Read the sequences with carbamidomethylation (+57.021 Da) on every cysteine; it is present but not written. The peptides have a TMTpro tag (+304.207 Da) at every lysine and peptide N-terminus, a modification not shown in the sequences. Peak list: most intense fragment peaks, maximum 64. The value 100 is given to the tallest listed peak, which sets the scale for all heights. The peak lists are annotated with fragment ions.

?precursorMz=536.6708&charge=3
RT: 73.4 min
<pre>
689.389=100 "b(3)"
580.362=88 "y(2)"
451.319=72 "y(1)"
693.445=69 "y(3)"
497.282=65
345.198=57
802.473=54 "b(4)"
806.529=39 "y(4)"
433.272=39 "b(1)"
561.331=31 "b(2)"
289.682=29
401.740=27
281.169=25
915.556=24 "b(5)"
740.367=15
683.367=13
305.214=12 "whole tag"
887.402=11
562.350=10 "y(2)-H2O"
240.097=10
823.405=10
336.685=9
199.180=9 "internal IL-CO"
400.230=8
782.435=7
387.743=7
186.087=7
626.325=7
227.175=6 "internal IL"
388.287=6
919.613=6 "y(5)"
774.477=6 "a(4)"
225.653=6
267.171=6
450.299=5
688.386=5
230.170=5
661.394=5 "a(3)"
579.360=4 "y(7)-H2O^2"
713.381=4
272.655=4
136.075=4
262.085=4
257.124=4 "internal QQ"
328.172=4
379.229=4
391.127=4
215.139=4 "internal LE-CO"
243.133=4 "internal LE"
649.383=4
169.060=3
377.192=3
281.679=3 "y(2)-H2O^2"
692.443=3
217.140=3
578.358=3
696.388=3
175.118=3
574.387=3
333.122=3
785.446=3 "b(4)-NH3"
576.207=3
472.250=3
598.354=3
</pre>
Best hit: QQQILLEK (99%)
Formula: C60[13C]14H128N14[15N]4O20; Error: +0.1 ppm; Intensity explained: 59%; Cleavages seen: 7 of 7; Protein match: Kanadaptin (SLC4A1AP, Q9BWU0); Measured neutral mass: 1606.991 Da; Order taken from the database: none

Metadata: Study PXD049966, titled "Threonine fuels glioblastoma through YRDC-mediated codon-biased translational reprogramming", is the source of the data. Taxonomy: Homo sapiens. Experimental condition: strain: GSC456; material: glioblastoma stem cells; health: glioblastoma; fraction: 04. The digesting enzyme was trypsin. The instrument was Orbitrap Fusion Lumos, and the fragmentation method was HCD.